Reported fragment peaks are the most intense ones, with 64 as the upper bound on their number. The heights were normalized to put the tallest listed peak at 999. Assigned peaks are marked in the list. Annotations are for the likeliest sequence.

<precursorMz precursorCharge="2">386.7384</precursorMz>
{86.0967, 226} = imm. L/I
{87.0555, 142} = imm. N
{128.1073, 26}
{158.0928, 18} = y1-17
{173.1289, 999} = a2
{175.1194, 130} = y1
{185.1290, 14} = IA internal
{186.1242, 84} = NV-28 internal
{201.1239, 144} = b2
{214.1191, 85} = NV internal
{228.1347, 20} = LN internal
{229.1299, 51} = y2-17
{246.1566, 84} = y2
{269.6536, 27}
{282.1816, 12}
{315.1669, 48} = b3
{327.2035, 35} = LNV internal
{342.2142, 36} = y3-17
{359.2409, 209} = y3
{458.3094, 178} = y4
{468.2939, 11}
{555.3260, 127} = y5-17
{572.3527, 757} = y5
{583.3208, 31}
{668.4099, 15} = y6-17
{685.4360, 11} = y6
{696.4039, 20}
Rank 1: SLNVIAR, probability 99%
Modified residues: none | Error: +2.5 ppm | Observed mass: 771.462 Da

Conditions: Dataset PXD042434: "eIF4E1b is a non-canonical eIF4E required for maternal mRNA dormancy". The origin of the sample is Danio rerio. Anti-GFP agarose immunoprecipitation from oocyte or embryo lysates, on-bead tryptic digestion; nanoLC (PepMap C18, 120 min gradient) on Orbitrap Exploris 480 or Orbitrap Eclipse with FAIMS, data-dependent acquisition. Enzymatic digestion was performed using trypsin. Acquired with HCD fragmentation.